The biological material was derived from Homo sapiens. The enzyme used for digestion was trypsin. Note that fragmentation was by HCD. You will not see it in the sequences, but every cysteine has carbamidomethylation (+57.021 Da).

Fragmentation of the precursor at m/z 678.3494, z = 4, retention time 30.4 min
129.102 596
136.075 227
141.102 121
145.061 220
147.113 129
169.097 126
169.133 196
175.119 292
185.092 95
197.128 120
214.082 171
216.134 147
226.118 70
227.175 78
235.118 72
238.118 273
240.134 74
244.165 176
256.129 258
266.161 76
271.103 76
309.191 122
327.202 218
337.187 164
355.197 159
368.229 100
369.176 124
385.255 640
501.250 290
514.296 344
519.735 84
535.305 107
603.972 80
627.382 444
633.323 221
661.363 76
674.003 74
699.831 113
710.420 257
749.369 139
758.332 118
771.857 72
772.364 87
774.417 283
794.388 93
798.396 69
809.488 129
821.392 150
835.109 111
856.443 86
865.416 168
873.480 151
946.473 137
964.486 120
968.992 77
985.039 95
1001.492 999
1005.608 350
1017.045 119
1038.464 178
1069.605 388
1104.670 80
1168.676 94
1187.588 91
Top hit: GSSGSSSKPAGADSTHKVPVVM[Oxidation]LEPIR (0.90)
Mods: oxidation on M22; Calculated monoisotopic mass: 2709.3756 Da; Intensity explained: 42%; Bond coverage: 10 of 26; Protein match: Transcription intermediary factor 1-alpha (TRIM24, O15164); Protein positions: 695-721; Taxon: Homo sapiens; Order taken from the database: G1-S2, S3-K8, P9-K17, P19-V20, P25-I26
Assignments: 145.061 b2+, 175.119 y1+, 214.082 b3-H2O+, 226.118 PAG internal, 271.103 b4-H2O+, 368.229 y3-NH3+, 385.255 y3+, 514.296 y4+, 535.305 y9++, 627.382 y5+, 710.420 y6-CH4SO+, 758.332 b9-NH3+, 771.857 b17++, 772.364 b17++ iso1, 774.417 y6+, 809.488 y7-CH4SO+, 821.392 b18++, 873.480 y7+, 968.992 b21++, 985.039 y19-CH4SO++, 1005.608 y9-CH4SO+, 1017.045 y19++, 1069.605 y9+, 1104.670 y10-CH4SO+, 1168.676 y10+